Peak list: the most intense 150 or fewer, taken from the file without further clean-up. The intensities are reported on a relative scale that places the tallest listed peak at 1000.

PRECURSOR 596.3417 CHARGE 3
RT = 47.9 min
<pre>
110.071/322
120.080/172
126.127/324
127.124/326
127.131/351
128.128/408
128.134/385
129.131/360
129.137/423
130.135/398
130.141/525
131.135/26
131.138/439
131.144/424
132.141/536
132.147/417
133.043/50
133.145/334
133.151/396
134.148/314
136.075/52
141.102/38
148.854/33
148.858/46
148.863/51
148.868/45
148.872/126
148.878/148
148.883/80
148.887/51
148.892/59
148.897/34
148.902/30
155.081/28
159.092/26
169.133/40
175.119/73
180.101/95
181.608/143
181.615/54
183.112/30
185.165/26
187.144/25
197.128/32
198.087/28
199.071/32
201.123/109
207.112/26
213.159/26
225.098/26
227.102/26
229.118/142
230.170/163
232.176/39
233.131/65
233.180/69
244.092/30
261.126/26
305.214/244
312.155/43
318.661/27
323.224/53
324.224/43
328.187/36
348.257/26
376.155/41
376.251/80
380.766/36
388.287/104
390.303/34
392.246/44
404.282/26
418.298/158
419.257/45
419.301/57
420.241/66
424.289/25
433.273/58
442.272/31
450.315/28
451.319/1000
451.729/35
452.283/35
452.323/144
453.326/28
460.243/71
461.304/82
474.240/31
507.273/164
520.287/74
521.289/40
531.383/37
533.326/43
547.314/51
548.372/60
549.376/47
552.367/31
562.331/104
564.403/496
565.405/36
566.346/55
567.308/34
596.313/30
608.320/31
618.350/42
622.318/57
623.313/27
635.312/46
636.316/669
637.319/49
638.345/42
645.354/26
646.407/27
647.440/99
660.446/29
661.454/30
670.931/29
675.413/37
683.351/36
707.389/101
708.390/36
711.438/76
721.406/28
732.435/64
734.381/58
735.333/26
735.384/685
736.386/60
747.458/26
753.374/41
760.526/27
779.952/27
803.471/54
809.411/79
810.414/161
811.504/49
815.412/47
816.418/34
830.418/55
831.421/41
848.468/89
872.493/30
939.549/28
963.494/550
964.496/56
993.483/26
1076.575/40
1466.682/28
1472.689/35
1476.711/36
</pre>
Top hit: [TMTpro]-SDEVIDLM[Oxidation]IK[TMTpro]
Match probability: 99%
Other candidates: -
Modifications: a TMTpro tag on the N-terminus, oxidation on M8 and a TMTpro tag on K10 | Formula: C66[13C]14H137N13[15N]4O25S | Calculated monoisotopic mass: 1786.0043 Da | Precursor error: -0.6 ppm | Intensity explained: 68% | Backbone bonds with an ion: 9 of 9 | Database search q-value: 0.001 | Protein match: PHD finger protein 10 (PHF10, Q8WUB8) | Protein positions: 143-152
Fragment ions:
reporter	126.127
reporter	127.124
reporter	127.131
reporter	128.128
reporter	128.134
reporter	129.131
reporter	129.137
reporter	130.135
reporter	130.141
reporter	131.135
reporter	131.138
reporter	131.144
reporter	132.141
reporter	132.147
reporter	133.145
reporter	133.151
reporter	134.148
internal VI-CO	185.165
internal EV-CO	201.123
internal VI	213.159
internal EV	229.118
internal LM[Oxidation]-CO	233.131
internal LM[Oxidation]	261.126
cleaved tag	305.214
internal VID	328.187
internal DLM[Oxidation]	376.155
b1	392.246
y1	451.319
y1 iso1	452.323
y1 iso2	453.326
b2	507.273
y2	564.403
y2 iso1	565.405
a3	608.320
b3	636.316
b3 iso1	637.319
y3-CH4SO	647.440
a4	707.389
a4 iso1	708.390
y3	711.438
b4	735.384
b4 iso1	736.386
y4-CH4SO	760.526
b5	848.468
y5	939.549
b6	963.494
b6 iso1	964.496
b7	1076.575

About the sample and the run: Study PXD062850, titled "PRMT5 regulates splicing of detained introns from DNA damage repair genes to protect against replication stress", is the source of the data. Material from Homo sapiens was analysed. The sample: material: Merkel cell carcinoma cells. Enzyme used for proteolysis: trypsin. Mass spectrometer Orbitrap Eclipse, fragmentation HCD.